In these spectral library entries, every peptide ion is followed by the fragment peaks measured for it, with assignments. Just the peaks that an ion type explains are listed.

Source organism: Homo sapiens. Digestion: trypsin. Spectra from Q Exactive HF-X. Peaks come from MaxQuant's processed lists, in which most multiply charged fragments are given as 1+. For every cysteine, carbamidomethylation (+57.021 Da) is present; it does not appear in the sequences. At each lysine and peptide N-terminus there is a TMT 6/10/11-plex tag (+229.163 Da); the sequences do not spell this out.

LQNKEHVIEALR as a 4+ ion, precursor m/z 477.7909
102.06 7 immonium E
110.07 82 immonium H
112.09 5 immonium R-NH3
158.09 10 y1-NH3
175.12 43 y1
230.17 78 intact tag
271.18 8 y2-NH3
288.20 6 y2
314.17 8 internal IEA
315.26 8 a1
342.21 5 y3-NH3
343.25 19 b1
359.24 13 y3
470.27 3 y4-H2O
471.31 12 b2
488.28 25 y4
584.35 2 y5-NH3
601.37 45 y5
700.44 19 y6
710.42 3 y10-H2O 2+
837.50 4 y7
914.62 18 a4
942.62 36 b4
1043.66 54 a5
1071.66 100 b5
1180.72 40 a6
1208.72 38 b6
Probability correct: 99%

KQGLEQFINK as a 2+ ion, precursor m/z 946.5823
230.17 42 intact tag
376.28 10 y1
473.29 1 y2-NH3
490.32 11 y2
559.43 3 a1
587.43 9 b1
603.40 4 y3
687.49 2 a2
715.49 5 b2
750.47 3 y4
772.51 3 b3
857.60 2 a4
861.50 1 y5-NH3
878.53 3 y5
885.59 3 b4
986.64 2 a5
1007.58 2 y6
1014.64 8 b5
1114.70 2 a6
1142.70 10 b6
1177.68 3 y8
1261.77 5 a7
1288.71 2 y9-NH3
1289.77 10 b7
1305.74 3 y9
1374.86 2 a8
1402.85 4 b8
1516.89 2 b9
1892.17 100 p
Probability correct: 99%

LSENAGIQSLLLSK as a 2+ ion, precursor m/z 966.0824
101.07 3 immonium Q
102.06 2 immonium E
143.12 1 internal GI-CO
158.09 2 internal NA-CO
171.11 2 internal GI
186.09 2 internal NA
198.09 3 internal QS-H2O
199.07 1 internal SE-H2O
201.12 3 internal SL
216.10 3 internal QS
217.08 1 internal SE
230.17 100 intact tag
242.15 2 internal IQ
243.11 1 internal NAG
311.17 2 internal IQS-H2O
315.26 16 a1
329.18 2 internal IQS
343.26 23 b1
376.28 27 y1
402.29 3 a2
430.29 10 b2
442.27 2 internal IQSL
463.31 31 y2
559.33 15 b3
576.39 20 y3
645.38 4 a4
673.37 16 b4
689.48 12 y4
716.42 5 a5
744.41 10 b5
801.43 25 b6
802.56 4 y5
886.52 6 a7
889.60 4 y6
914.52 16 b7
1017.65 8 y7
1042.58 10 b8
1111.60 7 b9-H2O
1129.61 11 b9
1130.74 2 y8
1187.76 6 y9
1214.70 2 a10
1242.69 8 b10
1258.80 3 y10
1355.78 8 b11
1372.84 2 y11
Probability correct: 99%

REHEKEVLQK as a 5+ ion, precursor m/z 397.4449
101.07 3 immonium Q
102.06 2 immonium E
110.07 2 immonium H
230.17 15 intact tag
244.16 1 y2-NH3 2+
376.28 22 y1
487.31 20 y2-NH3
504.34 9 y2
515.32 2 b2
624.38 1 a3
652.37 5 b3
753.42 1 a4
764.39 1 b4-NH3
781.42 3 b4
1110.68 11 a5
1121.65 2 b5-NH3
1138.68 11 b5
1239.72 53 a6
1250.69 7 b6-NH3
1267.72 100 b6
1338.79 25 a7
1349.76 2 b7-NH3
1366.79 20 b7
1451.88 7 y8-NH3
1479.87 5 b8
Probability correct: 99%

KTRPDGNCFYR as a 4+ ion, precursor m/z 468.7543
112.09 11 immonium R-NH3
120.08 49 immonium F
133.04 21 immonium C(cam)
136.08 45 immonium Y
158.09 14 y1-NH3
175.12 50 y1
213.09 5 internal PD
230.17 19 intact tag
280.11 6 internal CF-CO
308.11 3 internal CF
321.16 13 y2-NH3
332.10 5 internal GNC
338.18 46 y2
485.25 25 y3
559.43 5 a1
587.43 7 b1
645.28 15 y4
688.48 7 b2
742.30 3 y5-NH3
799.32 6 y6-NH3
816.35 18 y6
827.55 48 b3-NH3
1028.43 12 y8
1039.63 29 b5-NH3
1056.66 85 b5
1096.65 17 b6-NH3
1113.68 7 b6
1199.73 17 a7
1210.70 12 b7-NH3
1227.72 40 b7
1359.76 100 a8
1387.75 18 b8
Probability correct: 99%